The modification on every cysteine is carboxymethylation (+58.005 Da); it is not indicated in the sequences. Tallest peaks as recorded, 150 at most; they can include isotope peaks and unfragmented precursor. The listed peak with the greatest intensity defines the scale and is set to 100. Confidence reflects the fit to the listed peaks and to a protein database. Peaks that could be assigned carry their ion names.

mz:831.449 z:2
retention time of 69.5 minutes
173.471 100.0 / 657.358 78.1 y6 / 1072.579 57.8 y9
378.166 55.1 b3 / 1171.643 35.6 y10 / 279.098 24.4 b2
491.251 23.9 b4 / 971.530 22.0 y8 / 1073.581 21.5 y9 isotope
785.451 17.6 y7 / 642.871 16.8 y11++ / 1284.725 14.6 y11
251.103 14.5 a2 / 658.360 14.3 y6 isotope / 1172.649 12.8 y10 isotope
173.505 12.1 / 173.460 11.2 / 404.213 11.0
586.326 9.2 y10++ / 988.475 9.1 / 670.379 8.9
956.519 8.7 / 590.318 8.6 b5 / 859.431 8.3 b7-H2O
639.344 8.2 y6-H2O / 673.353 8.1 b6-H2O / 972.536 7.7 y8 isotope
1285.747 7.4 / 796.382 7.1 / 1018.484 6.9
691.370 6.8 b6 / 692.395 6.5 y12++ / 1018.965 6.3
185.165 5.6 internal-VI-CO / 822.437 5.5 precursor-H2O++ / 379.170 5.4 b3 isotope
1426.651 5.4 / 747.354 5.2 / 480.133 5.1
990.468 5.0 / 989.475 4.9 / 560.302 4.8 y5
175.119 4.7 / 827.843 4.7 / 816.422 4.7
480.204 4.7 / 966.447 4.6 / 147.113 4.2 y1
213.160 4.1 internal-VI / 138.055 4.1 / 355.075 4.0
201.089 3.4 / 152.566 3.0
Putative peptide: DYVIVTWKPPNTTK 99%
Formula: C78H120N18O22; Theoretical neutral mass: 1660.8825 Da; Explained intensity: 67%; Backbone bonds with an ion: 9 of 13; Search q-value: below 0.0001

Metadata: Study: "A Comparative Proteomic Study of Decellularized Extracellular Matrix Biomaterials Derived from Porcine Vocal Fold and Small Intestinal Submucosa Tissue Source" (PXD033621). Material from Sus scrofa was analysed. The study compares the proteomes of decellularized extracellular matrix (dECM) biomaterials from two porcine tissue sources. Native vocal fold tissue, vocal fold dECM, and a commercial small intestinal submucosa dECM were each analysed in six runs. Recorded for this sample: material: vocal fold; treatment: native (not decellularized). Cleaved with trypsin. The data come from Orbitrap Fusion.